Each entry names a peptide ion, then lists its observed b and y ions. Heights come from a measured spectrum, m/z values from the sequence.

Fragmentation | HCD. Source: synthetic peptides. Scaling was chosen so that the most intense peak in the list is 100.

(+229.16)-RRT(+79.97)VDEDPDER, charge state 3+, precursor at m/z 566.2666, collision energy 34
175.119(18) [y1]
271.690(8) [b2++]
304.162(100) [y2]
386.271(2) [b1]
411.731(4) [b4++]
469.245(17) [b5++]
516.241(50) [y4]
533.766(20) [b6++]
591.279(36) [b7++]
631.268(2) [y5]
639.806(18) [b8++]
697.319(17) [b9++]
760.311(7) [y6]
875.338(2) [y7]
974.406(2) [y8]

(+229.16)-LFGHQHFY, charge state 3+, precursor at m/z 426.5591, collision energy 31
182.081(30) [y1]
329.150(15) [y2]
342.705(12) [b4++]
343.254(35) [b1]
366.167(3) [y5++]
406.734(43) [b5++]
466.208(5) [y3]
475.264(25) [b6++]
490.323(26) [b2]
547.344(62) [b3]
684.403(64) [b4]
731.326(3) [y5]
788.347(4) [y6]
812.462(100) [b5]

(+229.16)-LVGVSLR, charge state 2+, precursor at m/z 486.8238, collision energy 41
175.119(100) [y1]
288.203(10) [y2]
343.254(44) [b1]
375.235(7) [y3]
442.323(25) [b2]
474.303(3) [y4]
499.344(73) [b3]
531.325(19) [y5]
598.413(51) [b4]
630.393(32) [y6]
685.445(46) [b5]

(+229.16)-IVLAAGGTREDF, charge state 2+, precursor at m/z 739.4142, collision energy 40
166.086(9) [y1]
281.113(5) [y2]
343.254(100) [b1]
442.323(66) [b2]
534.840(10) [b9++]
555.407(42) [b3]
566.257(3) [y4]
599.361(5) [b10++]
626.444(40) [b4]
656.875(16) [b11++]
667.305(2) [y5]
697.481(18) [b5]
724.326(3) [y6]
754.502(11) [b6]
781.348(8) [y7]
811.524(11) [b7]
852.385(10) [y8]
912.572(4) [b8]
923.422(15) [y9]
1036.506(18) [y10]
1135.574(23) [y11]

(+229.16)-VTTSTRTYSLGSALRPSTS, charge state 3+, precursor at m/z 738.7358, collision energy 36
207.098(20) [y2]
329.239(60) [b1]
391.182(60) [y4]
430.286(20) [b2]
438.261(53) [b6++]
488.785(13) [b7++]
531.334(20) [b3]
547.283(13) [y5]
613.833(20) [b9++]
618.366(27) [b4]
660.367(20) [y6]
670.375(13) [b10++]
698.885(20) [b11++]
719.414(27) [b5]
731.405(20) [y7]
742.401(67) [b12++]
748.397(13) [y14++]
777.920(100) [b13++]
818.437(20) [y8]
834.462(40) [b14++]
842.437(13) [y16++]
875.458(87) [y9]
892.961(13) [y17++]
943.484(53) [y18++]
988.542(33) [y10]
1075.574(40) [y11]
1238.638(20) [y12]
1339.685(20) [y13]

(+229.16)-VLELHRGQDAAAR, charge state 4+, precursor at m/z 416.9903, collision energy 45
159.100(2) [y3++]
175.119(58) [y1]
246.156(15) [y2]
317.193(21) [y3]
329.239(100) [b1]
388.230(29) [y4]
422.723(4) [y8++]
442.323(46) [b2]
491.252(5) [y9++]
503.257(5) [y5]
517.819(1) [b7++]
571.365(29) [b3]
631.316(1) [y6]
639.362(2) [b9++]
684.449(6) [b4]
688.337(13) [y7]

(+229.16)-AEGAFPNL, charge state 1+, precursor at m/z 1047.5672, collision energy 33
246.145(2) [y2]
301.207(13) [b1]
343.198(16) [y3]
430.250(22) [b2]
487.271(22) [b3]
490.266(6) [y4]
558.308(100) [b4]
705.377(93) [b5]
802.430(2) [b6]
916.473(7) [b7]

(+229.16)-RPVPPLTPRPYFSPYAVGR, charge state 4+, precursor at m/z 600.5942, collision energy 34
175.119(36) [y1]
193.639(21) [b1++]
232.140(9) [y2]
291.700(55) [b3++]
331.685(48) [y6++]
340.226(76) [b4++]
386.271(18) [b1]
388.753(24) [b5++]
402.246(45) [y4]
415.266(91) [b9+++]
445.295(27) [b6++]
495.819(52) [b7++]
550.994(15) [b12+++]
578.793(12) [y10++]
580.005(82) [b13+++]
582.393(15) [b3]
606.661(70) [y16+++]
662.362(76) [y6]
666.710(30) [b15+++]
690.389(39) [b16+++]
705.370(21) [y12++]
742.419(15) [b18+++]
749.394(36) [y7]
755.894(21) [y13++]
812.436(21) [y14++]
860.962(100) [y15++]
869.504(18) [b13++]
896.462(21) [y8]
909.489(55) [y16++]
999.562(12) [b15++]
1035.080(15) [b16++]
1156.579(30) [y10]

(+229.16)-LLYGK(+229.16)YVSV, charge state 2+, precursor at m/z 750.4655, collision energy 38
343.254(100) [b1]
456.338(58) [b2]
517.344(39) [b5++]
598.876(65) [b6++]
619.402(25) [b3]
648.410(49) [b7++]
676.423(9) [b4]
691.926(24) [b8++]
824.508(9) [y5]
881.529(29) [y6]
1044.593(33) [y7]
1157.677(29) [y8]

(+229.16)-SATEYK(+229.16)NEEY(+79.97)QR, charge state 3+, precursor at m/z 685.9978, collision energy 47
175.119(100) [y1]
303.178(10) [y2]
317.202(52) [b1]
388.239(44) [b2]
489.287(33) [b3]
546.207(22) [y3]
569.829(21) [b6++]
618.330(64) [b4]
626.851(15) [b7++]
675.250(15) [y4]
691.372(22) [b8++]
755.893(13) [b9++]
781.393(21) [b5]
804.292(5) [y5]
918.335(11) [y6]

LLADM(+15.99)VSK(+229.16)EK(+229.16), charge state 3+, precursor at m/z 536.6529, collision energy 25
227.175(27) [b2]
298.213(5) [b3]
376.276(8) [y1]
413.239(4) [b4]
431.792(8) [y3++]
475.308(52) [y4++]
505.318(11) [y2]
524.842(24) [y5++]
552.320(4) [b8++]
598.360(18) [y6++]
616.842(1) [b9++]
655.873(33) [y7++]
691.392(100) [y8++]
747.934(6) [y9++]

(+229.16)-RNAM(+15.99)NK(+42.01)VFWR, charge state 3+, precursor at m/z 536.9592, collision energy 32
175.119(92) [y1]
193.639(4) [b1++]
250.661(21) [b2++]
286.179(8) [b3++]
359.697(7) [b4++]
361.198(26) [y2]
386.271(4) [b1]
416.718(9) [b5++]
446.245(5) [y6++]
501.771(43) [b6++]
508.267(100) [y3]
551.305(60) [b7++]
571.351(6) [b3]
607.335(76) [y4]
624.840(65) [b8++]
717.879(11) [b9++]
777.441(21) [y5]
832.430(18) [b5]
891.484(25) [y6]